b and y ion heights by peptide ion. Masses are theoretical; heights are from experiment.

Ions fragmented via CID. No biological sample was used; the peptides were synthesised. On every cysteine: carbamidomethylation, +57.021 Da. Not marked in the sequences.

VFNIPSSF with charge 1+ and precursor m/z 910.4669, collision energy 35
340.150,10 y3;
361.187,150 b3;
437.203,999 y4;
474.271,230 b4;
550.287,60 y5;
571.324,30 b5;
658.356,20 b6;
664.330,40 y6;
745.388,390 b7

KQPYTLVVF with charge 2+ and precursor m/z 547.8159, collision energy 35
166.086,80 y1;
257.161,20 b2;
265.155,220 y2;
364.223,20 y3;
366.208,10 b6^2;
415.742,330 b7^2;
465.276,999 b8^2;
477.307,20 y4;
517.277,40 b4;
578.355,20 y5;
618.325,30 b5;
731.409,80 b6;
830.477,539 b7;
838.471,70 y7;
929.545,330 b8

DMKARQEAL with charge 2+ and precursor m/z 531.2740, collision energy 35
203.139,20 y2;
247.075,40 b2;
365.687,10 b6^2;
375.170,10 b3;
408.240,519 y7^2;
430.208,160 b7^2;
446.207,50 b4;
460.240,10 y4;
465.727,380 b8^2;
473.761,999 y8^2;
602.308,30 b5;
616.341,100 y5;
687.378,300 y6;
730.366,20 b6;
815.473,80 y7;
859.409,40 b7;
930.446,20 b8

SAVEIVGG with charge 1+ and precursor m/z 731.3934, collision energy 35
345.213,20 y4;
387.187,60 b4;
474.256,20 y5;
500.271,430 b5;
573.324,20 y6;
599.340,999 b6;
656.361,500 b7

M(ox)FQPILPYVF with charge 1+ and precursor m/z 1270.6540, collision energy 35
423.170,70 b3;
520.222,10 b4;
525.271,170 y4;
633.307,80 b5;
638.355,160 y5;
746.391,819 b6;
751.439,10 y6;
843.443,100 b7;
848.492,380 y7;
976.550,100 y8;
1006.507,220 b8;
1105.575,999 b9;
1123.619,120 y9

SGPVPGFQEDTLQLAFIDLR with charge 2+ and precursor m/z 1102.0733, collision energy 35
403.230,222 y3;
516.314,222 y4;
663.382,777 y5;
734.420,666 y6;
847.504,444 y7;
975.562,444 y8;
1030.047,444 y18^2;
1088.646,222 y9;
1189.694,333 y10;
1228.584,111 b12;
1304.721,333 y11;
1356.643,111 b13;
1433.763,333 y12;
1469.727,222 b14;
1540.764,222 b15;
1561.822,333 y13;
1862.965,999 y16

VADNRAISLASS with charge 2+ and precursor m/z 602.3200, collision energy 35
193.082,40 y2;
264.119,50 y3;
377.203,60 y4;
400.183,20 b4;
414.222,20 b8^2;
459.754,10 y9^2;
464.235,210 y5;
470.764,100 b9^2;
506.283,320 b10^2;
517.267,30 y10^2;
549.799,999 b11^2;
552.786,10 y11^2;
556.284,40 b5;
577.319,30 y6;
627.321,60 b6;
740.405,529 b7;
827.437,170 b8;
918.500,20 y9;
940.521,310 b9;
1011.558,310 b10;
1033.527,20 y10

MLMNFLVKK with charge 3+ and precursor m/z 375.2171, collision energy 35
147.113,20 y1;
244.184,10 y4^2;
245.132,140 b2;
275.208,10 y2;
317.718,20 y5^2;
440.260,969 y7^2;
487.360,40 y4;
490.215,20 b4;
496.802,999 y8^2;
634.429,10 y5;
637.284,40 b5;
748.472,20 y6